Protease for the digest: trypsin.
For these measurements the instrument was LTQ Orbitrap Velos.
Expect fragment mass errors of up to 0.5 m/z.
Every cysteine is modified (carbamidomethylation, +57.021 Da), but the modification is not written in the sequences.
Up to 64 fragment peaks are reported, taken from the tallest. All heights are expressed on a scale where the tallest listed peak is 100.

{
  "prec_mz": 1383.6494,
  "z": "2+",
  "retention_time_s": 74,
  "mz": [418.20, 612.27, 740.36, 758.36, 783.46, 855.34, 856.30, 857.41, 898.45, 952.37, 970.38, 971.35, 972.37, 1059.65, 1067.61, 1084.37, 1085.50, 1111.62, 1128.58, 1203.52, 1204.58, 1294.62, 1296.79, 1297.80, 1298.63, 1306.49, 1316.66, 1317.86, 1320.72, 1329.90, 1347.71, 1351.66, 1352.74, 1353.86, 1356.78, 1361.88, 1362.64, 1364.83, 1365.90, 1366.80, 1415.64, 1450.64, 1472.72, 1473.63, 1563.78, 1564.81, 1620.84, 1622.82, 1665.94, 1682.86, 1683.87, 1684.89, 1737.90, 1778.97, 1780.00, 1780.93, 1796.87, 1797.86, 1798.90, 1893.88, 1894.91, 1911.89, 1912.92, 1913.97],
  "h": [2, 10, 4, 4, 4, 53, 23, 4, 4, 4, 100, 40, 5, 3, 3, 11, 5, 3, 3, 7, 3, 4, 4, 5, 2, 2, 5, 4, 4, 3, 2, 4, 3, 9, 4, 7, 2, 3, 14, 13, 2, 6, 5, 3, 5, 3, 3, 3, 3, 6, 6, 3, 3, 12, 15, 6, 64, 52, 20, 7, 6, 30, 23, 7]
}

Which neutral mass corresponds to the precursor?
2765.284 Da, i.e. (m/z − 1.00728) × 2.

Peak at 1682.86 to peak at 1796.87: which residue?
The difference is 114.01, which corresponds to asparagine (N), residue mass 114.04.

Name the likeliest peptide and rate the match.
{"YRYEQDDNPLGVIGSFTYTEKDR": "99%"}

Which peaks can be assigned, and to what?
ion	m/z
y3	418.20
b4	612.27
b5	740.36
b6	855.34
b6 isotope	856.30
b7-H2O	952.37
b7	970.38
b7 isotope	971.35
b8	1084.37
b8 isotope	1085.50
y9-H2O	1128.58
y10	1203.52
y10 isotope	1204.58
b10	1294.62
y11	1316.66
b11	1351.66
b11 isotope	1352.74
y12	1415.64
b12	1450.64
y13	1472.72
y13 isotope	1473.63
b13	1563.78
b13 isotope	1564.81
b14	1620.84
y15	1682.86
y15 isotope	1683.87
y16-H2O	1778.97
y16-NH3	1780.00
y16-NH3 isotope	1780.93
y16	1796.87
y16 isotope	1797.86
y17-H2O	1893.88
y17	1911.89
y17 isotope	1912.92

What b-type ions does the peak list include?
b4, b5, b6, b7, b8, b10, b11, b12, b13 and b14.

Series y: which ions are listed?
y3, y10, y11, y12, y13, y15, y16 and y17.

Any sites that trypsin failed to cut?
Total missed: 2 (after R2 and K21).

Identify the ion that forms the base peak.
It is b7 at m/z 970.38: the first 7 residues (YRYEQDD), charge 1+.